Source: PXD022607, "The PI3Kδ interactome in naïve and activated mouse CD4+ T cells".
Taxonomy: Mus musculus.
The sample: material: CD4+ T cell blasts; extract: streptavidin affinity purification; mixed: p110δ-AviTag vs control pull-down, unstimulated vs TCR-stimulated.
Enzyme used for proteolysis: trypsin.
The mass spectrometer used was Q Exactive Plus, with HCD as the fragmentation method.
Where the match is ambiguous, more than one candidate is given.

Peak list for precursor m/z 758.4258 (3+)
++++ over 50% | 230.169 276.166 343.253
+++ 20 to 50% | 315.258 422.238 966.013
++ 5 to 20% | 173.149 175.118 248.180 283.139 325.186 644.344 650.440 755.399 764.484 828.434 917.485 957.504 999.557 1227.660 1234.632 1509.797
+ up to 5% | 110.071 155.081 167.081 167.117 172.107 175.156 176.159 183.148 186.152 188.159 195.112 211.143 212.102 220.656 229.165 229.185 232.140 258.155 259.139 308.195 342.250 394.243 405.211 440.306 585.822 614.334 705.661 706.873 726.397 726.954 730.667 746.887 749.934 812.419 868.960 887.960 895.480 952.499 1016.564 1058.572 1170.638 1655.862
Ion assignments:
| m/z | ion |
|---|---|
| 230.169 | tag ion |
| 276.166 | y2 |
| 343.253 | b1 |
| 315.258 | a1 |
| 966.013 | y17(2+) |
| 422.238 | int PPLN |
| 755.399 | y13(2+) |
| 644.344 | y17(3+) |
| 175.118 | y1 |
| 764.484 | b5 |
| 957.504 | y17-17(2+) |
| 1227.660 | y10 |
| 325.186 | int PLN |
| 1509.797 | y13 |
| 917.485 | y16(2+) |
| 283.139 | int PGQ |
| 999.557 | b16(2+) |
| 650.440 | b4 |
| 211.143 | int PL |
| 585.822 | y9(2+) |
| 614.334 | y10(2+) |
| 1170.638 | y9 |
| 308.195 | int PPL |
| 183.148 | int PL-28 |
| 259.139 | y2-17 |
| 746.887 | y13-17(2+) |
| 195.112 | int PP |
| 812.419 | y14(2+) |
| 167.117 | int PP-28 |
| 440.306 | b2 |
| 155.081 | int PG |
| 1016.564 | y7 |
| 868.960 | y15(2+) |
| 706.873 | y12(2+) |
| 258.155 | y2-18 |
| 212.102 | int NP |
Candidate peptides:
1. [+229.1629]-IPPLNPGQGPGPNK[+229.1629]GDTR [99%]
Modified residues: a TMT 6/10/11-plex tag on the N-terminus and a TMT 6/10/11-plex tag on K14 | Molecular formula: C94[13C]8H167N27[15N]2O29 | Theoretical neutral mass: 2272.2694 Da | Error: -6.1 ppm | Bond coverage: 11 of 17 | Measured neutral mass: 2272.256 Da | Order taken from the database: G7-Q8, P10-G11, P12-D16